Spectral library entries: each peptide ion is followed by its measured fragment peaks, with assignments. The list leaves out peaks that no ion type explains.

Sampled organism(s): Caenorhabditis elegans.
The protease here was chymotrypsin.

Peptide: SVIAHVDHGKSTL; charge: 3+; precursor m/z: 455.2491
159.113: 9999 [a2],
181.109: 484 [AH-CO internal],
187.108: 1611 [b2],
189.087: 629 [ST internal],
209.104: 2097 [AH internal],
209.140: 720 [HV-CO internal],
233.150: 694 [y2],
237.135: 663 [HV internal],
253.094: 576 [DH internal],
308.172: 551 [AHV internal],
322.188: 2095 [IAH internal],
352.162: 893 [HVD internal],
438.210: 657 [DHGK internal],
489.221: 495 [HVDH internal],
505.299: 836 [y5],
642.357: 1102 [y6],
757.384: 1082 [y7],
856.452: 1098 [y8],
993.512: 1977 [y9],
1046.539: 573 [y10-H2O],
1064.550: 1407 [y10],
1177.634: 506 [y11]
Certainty: 99%

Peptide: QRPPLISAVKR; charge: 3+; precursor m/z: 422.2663
175.119: 3034 [y1],
191.614: 1122 [b3 2+],
240.139: 1093 [b4 2+],
268.141: 1811 [b2-NH3],
280.679: 935 [y5 2+],
303.214: 951 [y2],
382.220: 3281 [b3],
402.283: 1699 [y3],
473.320: 2347 [y4],
543.326: 818 [y5-NH3],
560.352: 9999 [y5],
564.363: 4987 [a5],
575.330: 1059 [b5-NH3],
592.358: 8241 [b5],
673.437: 2602 [y6]
Certainty: 99%